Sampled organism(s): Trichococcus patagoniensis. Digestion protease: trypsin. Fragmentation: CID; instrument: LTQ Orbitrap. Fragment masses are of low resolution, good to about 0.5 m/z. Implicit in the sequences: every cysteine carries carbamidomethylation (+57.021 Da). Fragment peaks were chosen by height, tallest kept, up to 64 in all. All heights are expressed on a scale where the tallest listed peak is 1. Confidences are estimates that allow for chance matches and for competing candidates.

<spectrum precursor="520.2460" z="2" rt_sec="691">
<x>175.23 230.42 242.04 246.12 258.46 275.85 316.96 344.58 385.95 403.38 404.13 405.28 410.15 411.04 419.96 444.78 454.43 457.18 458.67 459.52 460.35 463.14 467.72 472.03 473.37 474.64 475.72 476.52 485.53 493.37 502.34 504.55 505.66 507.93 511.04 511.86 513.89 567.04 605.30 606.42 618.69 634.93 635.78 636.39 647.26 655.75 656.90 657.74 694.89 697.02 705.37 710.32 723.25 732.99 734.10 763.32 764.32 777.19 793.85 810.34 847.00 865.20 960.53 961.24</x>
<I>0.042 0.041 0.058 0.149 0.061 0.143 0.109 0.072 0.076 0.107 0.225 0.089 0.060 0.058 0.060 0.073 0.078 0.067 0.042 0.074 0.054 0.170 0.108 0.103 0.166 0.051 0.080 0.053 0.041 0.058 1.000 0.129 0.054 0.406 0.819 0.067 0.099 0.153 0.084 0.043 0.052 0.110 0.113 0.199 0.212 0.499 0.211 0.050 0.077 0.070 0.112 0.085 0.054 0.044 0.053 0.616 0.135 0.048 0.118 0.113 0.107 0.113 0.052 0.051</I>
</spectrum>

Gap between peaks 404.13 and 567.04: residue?
The residue matching the gap of 162.91 is tyrosine (Y), residue mass 163.06.

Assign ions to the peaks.
175.23 is y1 +R, 246.12 is y2 +A, 473.37 is y4 +QV, 636.39 is y5 +Y, 723.25 is y6 +S, 810.34 is y7 +S, 463.14 is y8++ +D, 316.96 is b4, 404.13 is b5 +S, 567.04 is b6 +Y, 865.20 is b9 +QVA, 705.37 is y6-H2O, 385.95 is b5-H2O, 777.19 is b8-NH3, 511.04 is precursor-H2O++

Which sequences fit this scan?
  GGDSSYQVAR (prob. 0.99)

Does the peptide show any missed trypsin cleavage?
No, none.

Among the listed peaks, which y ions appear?
y1, y2, y4, y5, y6, y7 and y8.

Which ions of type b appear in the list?
b4, b5, b6 and b9.